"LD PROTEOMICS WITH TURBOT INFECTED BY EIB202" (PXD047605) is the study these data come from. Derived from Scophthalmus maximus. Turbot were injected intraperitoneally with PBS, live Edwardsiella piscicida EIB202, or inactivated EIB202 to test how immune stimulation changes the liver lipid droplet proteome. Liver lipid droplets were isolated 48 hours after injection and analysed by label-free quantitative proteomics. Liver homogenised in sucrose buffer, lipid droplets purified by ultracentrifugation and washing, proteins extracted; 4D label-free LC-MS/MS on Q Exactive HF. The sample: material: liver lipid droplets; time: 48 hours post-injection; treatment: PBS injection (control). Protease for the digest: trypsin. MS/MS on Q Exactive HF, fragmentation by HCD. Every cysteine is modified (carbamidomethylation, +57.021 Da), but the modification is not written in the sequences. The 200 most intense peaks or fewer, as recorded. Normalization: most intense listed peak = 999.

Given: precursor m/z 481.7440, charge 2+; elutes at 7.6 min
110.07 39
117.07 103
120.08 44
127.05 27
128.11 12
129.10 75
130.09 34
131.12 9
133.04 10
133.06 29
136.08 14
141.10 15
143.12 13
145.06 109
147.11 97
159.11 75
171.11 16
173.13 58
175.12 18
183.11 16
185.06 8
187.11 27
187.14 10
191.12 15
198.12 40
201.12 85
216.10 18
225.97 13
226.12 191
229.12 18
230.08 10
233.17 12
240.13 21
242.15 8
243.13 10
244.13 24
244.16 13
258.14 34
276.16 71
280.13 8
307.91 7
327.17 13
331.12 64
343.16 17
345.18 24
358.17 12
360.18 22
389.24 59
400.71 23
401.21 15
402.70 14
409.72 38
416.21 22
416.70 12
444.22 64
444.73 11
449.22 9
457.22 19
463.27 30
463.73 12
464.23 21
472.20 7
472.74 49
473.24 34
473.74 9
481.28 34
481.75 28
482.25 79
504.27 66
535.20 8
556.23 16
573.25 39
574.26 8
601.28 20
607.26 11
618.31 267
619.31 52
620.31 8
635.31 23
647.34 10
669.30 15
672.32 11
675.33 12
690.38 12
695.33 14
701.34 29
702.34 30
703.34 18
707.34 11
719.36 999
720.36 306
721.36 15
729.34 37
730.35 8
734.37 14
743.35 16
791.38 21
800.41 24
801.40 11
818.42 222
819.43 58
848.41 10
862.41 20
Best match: GSVTNDLEK
ID confidence: 0.99
Monoisotopic mass: 961.4716 Da
Intensity explained: 77%
Bonds covered: 7 of 8
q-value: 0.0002
Observed mass: 961.473 Da
Residues whose order the peaks leave open: G1-S2
Marked peaks:
117.07 → a2
127.05 → b2-H2O
129.10 → y1-H2O
130.09 → y1-NH3
145.06 → b2
147.11 → y1
159.11 → int(SV-CO)
173.13 → int(VT-CO)
183.11 → int(VT-H2O)
187.11 → int(SV)
201.12 → int(VT)
216.10 → int(TN)
226.12 → b3-H2O
229.12 → int(DL)
230.08 → int(ND)
243.13 → int(LE)
244.13 → b3
258.14 → y2-H2O
276.16 → y2
327.17 → b4-H2O
331.12 → int(TND)
343.16 → int(NDL)
345.18 → b4
360.18 → y6^2
389.24 → y3
400.71 → y7-H2O^2
401.21 → y7-H2O^2 M+1
409.72 → y7^2
472.20 → int(NDLE)
472.74 → precursor-H2O^2
473.24 → precursor-H2O^2 M+1
473.74 → precursor-H2O^2 M+2
504.27 → y4
556.23 → b6-H2O
601.28 → y5-NH3
618.31 → y5
619.31 → y5 M+1
701.34 → y6-H2O
702.34 → y6-NH3
703.34 → y6-NH3 M+1
719.36 → y6
720.36 → y6 M+1
800.41 → y7-H2O
801.40 → y7-NH3
818.42 → y7
819.43 → y7 M+1